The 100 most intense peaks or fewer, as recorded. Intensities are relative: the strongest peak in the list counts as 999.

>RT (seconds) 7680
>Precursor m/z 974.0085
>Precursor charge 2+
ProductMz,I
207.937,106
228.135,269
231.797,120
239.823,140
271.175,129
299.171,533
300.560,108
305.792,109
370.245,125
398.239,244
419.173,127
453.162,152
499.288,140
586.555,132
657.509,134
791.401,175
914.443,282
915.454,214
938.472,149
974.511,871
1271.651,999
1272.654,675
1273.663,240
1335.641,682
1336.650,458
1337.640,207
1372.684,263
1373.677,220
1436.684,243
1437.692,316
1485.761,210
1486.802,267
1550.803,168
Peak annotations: 791.401 = y7; 938.472 = y8; 1335.641 = y11; 1436.684 = y12; 228.135 = b3; 299.171 = b4; 398.239 = b5; 1271.651 = y11-CH4SO; 271.175 = a4; 370.245 = a5; 1272.654 = y11-CH4SO iso1; 1273.663 = y11-CH4SO iso2; 1336.650 = y11 iso1; 1437.692 = y12 iso1
Suggested sequence: GVAAVITPWNFPSAM(ox)ITR - 0.85
Formula: C89H139N23O24S
Mass error: -3.1 ppm
Explained intensity: 57%
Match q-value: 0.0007
From protein: Succinate-semialdehyde dehydrogenase, mitochondrial (ALDH5A1, P51649)
Residues: 196-213
Observed mass: 1946.002 Da

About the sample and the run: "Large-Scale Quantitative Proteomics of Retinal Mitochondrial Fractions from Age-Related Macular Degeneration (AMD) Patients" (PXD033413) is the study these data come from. Taxonomy: Homo sapiens. Recorded for this sample: material: retinal pigment epithelium, organelle-enriched fraction; clinical group: early AMD (Minnesota Grading System stage 2). Protease for the digest: trypsin. The mass spectrometer used for acquisition was Orbitrap Fusion Lumos.